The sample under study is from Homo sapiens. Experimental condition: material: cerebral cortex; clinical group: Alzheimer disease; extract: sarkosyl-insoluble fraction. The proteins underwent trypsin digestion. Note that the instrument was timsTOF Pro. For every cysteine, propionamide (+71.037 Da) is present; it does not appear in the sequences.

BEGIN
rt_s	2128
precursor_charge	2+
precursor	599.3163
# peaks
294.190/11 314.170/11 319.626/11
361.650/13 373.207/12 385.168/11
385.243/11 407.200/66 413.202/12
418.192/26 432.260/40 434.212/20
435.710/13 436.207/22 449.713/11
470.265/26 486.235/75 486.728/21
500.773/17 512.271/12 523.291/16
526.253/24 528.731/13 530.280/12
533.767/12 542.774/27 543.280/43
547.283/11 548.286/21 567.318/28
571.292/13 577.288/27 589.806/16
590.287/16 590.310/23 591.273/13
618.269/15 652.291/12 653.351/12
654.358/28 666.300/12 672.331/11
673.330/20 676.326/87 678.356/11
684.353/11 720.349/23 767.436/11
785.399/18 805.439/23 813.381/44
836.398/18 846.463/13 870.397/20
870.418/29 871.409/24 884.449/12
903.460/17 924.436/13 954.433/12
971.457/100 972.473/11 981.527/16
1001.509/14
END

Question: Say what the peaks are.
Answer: 432.260 y(4); 547.283 y(5) +D; 676.326 y(6) +E; 813.381 y(7) +H; 407.200 y(7)++; 870.397 y(8) +G; 435.710 y(8)++; 971.457 y(9) +T; 486.235 y(9)++; 542.774 y(10)++ +L; 385.243 b(4); 924.436 b(9); 954.433 y(9)-NH3; 533.767 y(10)-H2O++; 590.310 p-H2O++

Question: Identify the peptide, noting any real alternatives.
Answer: LLTGHEDGTVR
Assignment confidence: 99%

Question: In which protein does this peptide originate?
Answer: Lethal(2) giant larvae protein homolog 1 (LLGL1, Q15334), residues 448 to 458 (shared; other genes: 1).

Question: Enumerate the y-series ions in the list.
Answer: y4, y5, y6, y7, y8, y9 and y10.